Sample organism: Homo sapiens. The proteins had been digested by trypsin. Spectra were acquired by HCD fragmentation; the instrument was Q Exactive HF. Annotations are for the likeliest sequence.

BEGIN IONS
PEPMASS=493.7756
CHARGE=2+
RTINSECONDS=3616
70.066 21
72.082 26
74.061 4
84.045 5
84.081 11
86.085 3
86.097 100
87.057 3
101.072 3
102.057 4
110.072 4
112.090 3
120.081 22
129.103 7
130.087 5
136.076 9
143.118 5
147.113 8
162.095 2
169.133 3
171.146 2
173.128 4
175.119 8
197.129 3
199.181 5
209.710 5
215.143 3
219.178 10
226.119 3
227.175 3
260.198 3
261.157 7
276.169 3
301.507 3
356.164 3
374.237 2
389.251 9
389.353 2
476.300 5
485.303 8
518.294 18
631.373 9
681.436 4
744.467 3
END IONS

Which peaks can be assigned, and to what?
175.119 [y1 +R], 276.169 [y2 +T], 389.251 [y3 +L], 518.294 [y4 +E], 631.373 [y5 +L], 744.467 [y6 +L], 356.164 [b3 +(-17.03)-QML], 84.045 [a1], 199.181 [int LL-28], 227.175 [int LL], 74.061 [immonium T], 86.097 [immonium L/I], 101.072 [immonium Q]

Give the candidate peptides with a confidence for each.
(-17.03)-QMLLELTR
Match probability: 99%

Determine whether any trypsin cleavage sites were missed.
Missed cleavages: none.

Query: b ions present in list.
b3.